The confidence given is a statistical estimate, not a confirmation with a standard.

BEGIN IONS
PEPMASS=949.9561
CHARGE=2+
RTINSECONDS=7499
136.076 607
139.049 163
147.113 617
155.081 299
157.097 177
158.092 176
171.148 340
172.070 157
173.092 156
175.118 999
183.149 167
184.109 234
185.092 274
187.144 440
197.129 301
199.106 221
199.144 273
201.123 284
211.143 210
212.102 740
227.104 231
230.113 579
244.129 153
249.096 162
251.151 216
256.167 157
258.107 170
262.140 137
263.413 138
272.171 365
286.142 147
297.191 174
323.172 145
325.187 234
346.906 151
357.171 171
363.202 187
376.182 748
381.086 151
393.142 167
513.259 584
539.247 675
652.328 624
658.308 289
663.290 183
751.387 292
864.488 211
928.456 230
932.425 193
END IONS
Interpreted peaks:
147.113,y1 +K
262.140,y2 +D
376.182,y4 +GG
539.247,y5 +Y
652.328,y6 +L
751.387,y7 +V
864.488,y8 +L
230.113,b3 +GAT
244.129,y2-18
212.102,b3-18
325.187,b4-18
393.142,int YGGD
136.076,Y immonium
Match: GATIC(+57.02)TMGNELVLYGGDK (0.90)
Modified residues: carbamidomethylation on C5 | Share of listed intensity explained: 39% | Cleavages seen: 8 of 17 | Observed mass: 1897.898 Da

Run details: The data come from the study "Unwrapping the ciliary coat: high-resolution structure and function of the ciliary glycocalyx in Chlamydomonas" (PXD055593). Sampled organism(s): Chlamydomonas reinhardtii. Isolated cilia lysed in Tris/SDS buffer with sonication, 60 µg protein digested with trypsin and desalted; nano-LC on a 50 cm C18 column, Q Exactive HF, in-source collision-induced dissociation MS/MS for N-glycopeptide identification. Experimental condition: strain: M32; genotype: wild type; material: isolated cilia. The enzyme used for digestion was trypsin. Fragmentation was carried out by HCD, with Q Exactive HF as the instrument.